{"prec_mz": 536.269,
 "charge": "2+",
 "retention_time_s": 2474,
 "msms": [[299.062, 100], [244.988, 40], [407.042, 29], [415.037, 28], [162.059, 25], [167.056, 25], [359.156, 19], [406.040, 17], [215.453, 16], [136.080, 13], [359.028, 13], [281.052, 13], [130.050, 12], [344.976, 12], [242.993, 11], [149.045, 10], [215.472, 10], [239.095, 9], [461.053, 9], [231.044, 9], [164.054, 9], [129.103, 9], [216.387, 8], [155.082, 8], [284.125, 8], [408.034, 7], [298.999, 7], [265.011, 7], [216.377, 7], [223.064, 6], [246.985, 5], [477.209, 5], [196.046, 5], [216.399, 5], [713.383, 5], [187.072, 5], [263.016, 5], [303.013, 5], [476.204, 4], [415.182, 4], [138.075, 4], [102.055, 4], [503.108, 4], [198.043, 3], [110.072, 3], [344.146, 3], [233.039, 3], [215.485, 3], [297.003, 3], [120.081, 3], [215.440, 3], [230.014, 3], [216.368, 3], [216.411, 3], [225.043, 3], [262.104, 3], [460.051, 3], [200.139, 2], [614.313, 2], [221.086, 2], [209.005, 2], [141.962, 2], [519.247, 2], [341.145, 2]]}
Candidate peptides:
#1 AKDVEAVPGEG	70%
Measured neutral mass: 1070.523 Da
Assignments:
102.055	E immonium
187.072	y(2)-H2O
200.139	b(2)
262.104	y(3)
341.145	y(4)-H2O
359.156	y(4)
614.313	b(6)
713.383	b(7)

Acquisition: The sample was obtained from Arabidopsis thaliana. Experimental condition: strain: Col-0; material: leaf (rosette); genotype: wild type; time: 6 weeks; extract: TCA/acetone extract, SCX peptide enrichment. Protein cleavage by trypsin. Instrument: Q Exactive HF-X.